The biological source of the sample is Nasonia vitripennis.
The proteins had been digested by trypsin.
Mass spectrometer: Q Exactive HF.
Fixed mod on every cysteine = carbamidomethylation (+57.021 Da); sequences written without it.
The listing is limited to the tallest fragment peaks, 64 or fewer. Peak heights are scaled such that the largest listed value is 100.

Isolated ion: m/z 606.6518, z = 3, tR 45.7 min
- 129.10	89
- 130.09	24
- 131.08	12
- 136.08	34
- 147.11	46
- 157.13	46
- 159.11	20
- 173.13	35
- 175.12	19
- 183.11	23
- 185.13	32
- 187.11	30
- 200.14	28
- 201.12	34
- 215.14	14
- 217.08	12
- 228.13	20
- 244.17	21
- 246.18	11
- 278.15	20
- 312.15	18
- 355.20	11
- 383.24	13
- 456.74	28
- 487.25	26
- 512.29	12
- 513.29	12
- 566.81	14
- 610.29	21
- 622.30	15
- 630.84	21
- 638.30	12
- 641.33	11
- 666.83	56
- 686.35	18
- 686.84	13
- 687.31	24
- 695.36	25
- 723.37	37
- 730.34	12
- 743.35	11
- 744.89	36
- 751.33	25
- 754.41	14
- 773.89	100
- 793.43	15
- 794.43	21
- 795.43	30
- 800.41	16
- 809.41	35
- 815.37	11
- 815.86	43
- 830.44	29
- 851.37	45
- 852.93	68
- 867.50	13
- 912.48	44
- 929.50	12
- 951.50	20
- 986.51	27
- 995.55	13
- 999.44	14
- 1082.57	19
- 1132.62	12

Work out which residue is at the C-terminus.
Lysine [K].

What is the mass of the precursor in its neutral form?
1816.934 Da, obtained as 3 × (m/z − 1.00728).

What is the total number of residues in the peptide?
16 amino acid residues.

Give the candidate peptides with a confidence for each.
LSEVEGAHQLLEEHVK
Match probability: 0.99
Competing matches: none close

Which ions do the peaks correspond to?
  129.10 y1-H2O
  130.09 y1-NH3
  147.11 y1
  173.13 a2
  183.11 b2-H2O
  201.12 b2
  246.18 y2
  312.15 b3-H2O
  383.24 y3
  512.29 y4
  566.81 y9²⁺
  630.84 y11²⁺
  641.33 y5
  686.84 y12-NH3²⁺
  695.36 y12²⁺
  744.89 y13²⁺
  754.41 y6
  800.41 y14-H2O²⁺
  809.41 y14²⁺
  852.93 y15²⁺
  867.50 y7
  995.55 y8
  1132.62 y9